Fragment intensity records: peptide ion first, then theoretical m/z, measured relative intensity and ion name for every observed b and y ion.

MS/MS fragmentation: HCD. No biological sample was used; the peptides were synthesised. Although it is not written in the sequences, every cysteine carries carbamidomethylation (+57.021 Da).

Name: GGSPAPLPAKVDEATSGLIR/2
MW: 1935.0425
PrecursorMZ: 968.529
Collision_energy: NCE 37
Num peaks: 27
175.119 17 y1
202.082 4 b3
288.203 3 y2
299.135 15 b4
370.172 20 b5
458.309 4 y4
467.225 6 b6
545.341 5 y5
580.309 8 b7
594.833 11 y11 2+
630.351 4 y12 2+
646.388 7 y6
678.878 28 y13 2+
717.425 19 y7
735.420 3 y14 2+
783.946 4 y15 2+
846.468 40 y8
867.991 3 y17 2+
961.495 33 y9
1060.563 34 y10
1090.589 2 b12
1188.658 16 y11
1259.695 10 y12
1356.748 100 y13
1469.832 8 y14
1566.885 30 y15
1637.922 5 y16

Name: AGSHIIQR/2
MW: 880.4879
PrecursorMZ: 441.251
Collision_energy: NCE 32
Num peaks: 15
129.066 7 b2
175.119 31 y1
216.098 3 b3
303.178 16 y2
333.706 50 y5 2+
353.157 23 b4
377.222 18 y6 2+
405.733 16 y7 2+
416.262 76 y3
466.241 12 b5
529.346 100 y4
579.325 4 b6
666.405 20 y5
753.437 8 y6
810.458 5 y7

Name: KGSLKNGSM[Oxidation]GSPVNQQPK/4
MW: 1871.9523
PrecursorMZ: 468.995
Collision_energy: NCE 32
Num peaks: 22
147.113 12 y1
186.124 2 b2
244.166 34 y2
307.160 4 b9 3+
326.168 2 b10 3+
355.178 12 b11 3+
386.240 10 b4
386.719 4 b8 2+
387.529 4 b12 3+
405.727 8 y7 2+
460.237 11 b9 2+
477.754 3 y9 2+
488.748 13 b10 2+
514.335 5 b5
532.264 70 b11 2+
580.790 11 b12 2+
614.326 100 y5
630.324 7 b13 2+
713.394 8 y6
772.431 2 b8
810.447 15 y7
1063.520 3 b11

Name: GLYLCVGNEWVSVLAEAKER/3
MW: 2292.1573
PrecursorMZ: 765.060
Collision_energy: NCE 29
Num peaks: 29
171.113 11 b2
175.119 10 y1
304.162 8 y2
334.176 79 b3
432.257 6 y3
447.260 11 b4
501.783 4 y9 2+
503.294 17 y4
551.317 4 y10 2+
607.291 7 b5
632.336 18 y5
644.356 15 y11 2+
703.373 30 y6
706.359 5 b6
708.878 8 y12 2+
763.381 4 b7
794.410 88 y14 2+
816.457 40 y7
843.944 60 y15 2+
923.959 100 y16 2+
980.501 40 y17 2+
1002.558 67 y9
1006.466 6 b9
1062.033 8 y18 2+
1101.626 38 y10
1118.575 5 y19 2+
1287.706 22 y11
1416.748 5 y12
1587.812 5 y14

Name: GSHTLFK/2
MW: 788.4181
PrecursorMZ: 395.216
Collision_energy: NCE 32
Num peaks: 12
145.061 11 b2
147.113 100 y1
282.120 30 b3
294.181 73 y2
323.190 56 y5 2+
366.706 18 y6 2+
383.167 54 b4
407.265 16 y3
496.251 25 b5
508.313 43 y4
643.320 7 b6
645.372 13 y5

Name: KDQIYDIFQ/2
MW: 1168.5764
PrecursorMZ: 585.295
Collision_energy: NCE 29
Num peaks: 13
147.076 100 y1
244.129 3 b2
294.145 66 y2
372.188 3 b3
382.185 2 b6 2+
407.229 1 y3
485.272 11 b4
522.256 2 y4
648.335 10 b5
685.319 2 y5
763.362 26 b6
876.446 55 b7
1023.515 36 b8

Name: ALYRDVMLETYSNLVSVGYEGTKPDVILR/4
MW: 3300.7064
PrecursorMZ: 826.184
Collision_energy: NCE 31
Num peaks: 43
175.119 21 y1
185.128 12 b2
288.203 8 y2
401.287 4 y3
425.218 4 b7 2+
481.760 5 b8 2+
499.803 7 y9 2+
500.355 21 y4
504.293 4 b4
546.281 8 b9 2+
564.325 8 y10 2+
596.805 15 b10 2+
619.320 10 b5
645.856 12 y11 2+
674.367 53 y12 2+
678.337 5 b11 2+
712.435 64 y6
718.388 28 b6
721.853 6 b12 2+
723.901 26 y13 2+
767.417 100 y14 2+
816.951 94 y15 2+
835.416 22 b14 2+
840.530 13 y7
849.429 70 b7
873.493 23 y16 2+
930.515 21 y17 2+
941.578 7 y8
962.513 46 b8
974.031 32 y18 2+
998.599 38 y9
1055.563 7 y19 2+
1091.555 49 b9
1106.086 4 y20 2+
1127.642 20 y10
1170.608 5 y21 2+
1192.603 29 b10
1290.705 9 y11
1347.727 33 y12
1355.666 5 b11
1446.795 6 y13
1533.827 16 y14
1556.741 5 b13

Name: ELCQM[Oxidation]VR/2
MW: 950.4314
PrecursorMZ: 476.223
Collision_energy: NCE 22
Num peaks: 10
175.119 19 y1
243.134 10 b2
274.187 21 y2
275.144 2 y4 2+
355.160 100 y5 2+
403.165 4 b3
411.702 9 y6 2+
421.223 33 y3
549.281 62 y4
709.312 49 y5